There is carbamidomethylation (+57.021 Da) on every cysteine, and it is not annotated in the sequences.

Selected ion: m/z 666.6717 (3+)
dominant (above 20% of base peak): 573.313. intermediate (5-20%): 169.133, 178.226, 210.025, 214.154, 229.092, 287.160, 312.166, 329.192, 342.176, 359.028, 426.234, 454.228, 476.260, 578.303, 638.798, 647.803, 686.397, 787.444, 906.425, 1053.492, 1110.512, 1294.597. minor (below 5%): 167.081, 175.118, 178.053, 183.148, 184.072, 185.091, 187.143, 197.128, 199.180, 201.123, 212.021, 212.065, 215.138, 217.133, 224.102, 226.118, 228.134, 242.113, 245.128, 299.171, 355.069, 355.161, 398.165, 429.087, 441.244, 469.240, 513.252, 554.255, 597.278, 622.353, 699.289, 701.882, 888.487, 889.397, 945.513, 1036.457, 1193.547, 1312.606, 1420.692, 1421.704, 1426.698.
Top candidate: NNLVHPCAFGTTLPFPGR [99%]
Mods: only the fixed ones; Theoretical neutral mass: 1996.9942 Da; Precursor error: -0.4 ppm; Backbone bonds with an ion: 13 of 17; Precursor neutral mass: 1996.993 Da; Order not shown by the fragments: P6-A8, P16-G17
Assignments: 573.313 y5+, 329.192 y3+, 906.425 b8+, 287.160 y5++, 686.397 y6+, 1294.597 b12-H2O+, 1053.492 b9+, 229.092 b2+, 787.444 y7+, 342.176 b3+, 312.166 y3-NH3+, 578.303 b5+, 1110.512 b10+, 647.803 b12-H2O++, 476.260 y4+, 945.513 y9+, 175.118 y1+, 217.133 int PF-CO, 197.128 int TL-H2O, 1312.606 b12+, 245.128 int PF, 228.134 int NL, 889.397 b8-NH3+, 1421.704 y13+ 13C, 1193.547 b11-H2O+, 215.138 int TL, 187.143 int TL-CO, 1420.692 y13+, 888.487 y8+, 441.244 b4+, 212.065 b2-NH3+, 1036.457 b9-NH3+, 597.278 b11-H2O++

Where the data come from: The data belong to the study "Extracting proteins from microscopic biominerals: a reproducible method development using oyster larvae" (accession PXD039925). The biological source of the sample is Magallana hongkongensis. Recorded for this sample: material: larval shell; time: larva. The proteins were cleaved with trypsin. Spectra were acquired by HCD fragmentation; the instrument was Orbitrap Fusion Lumos.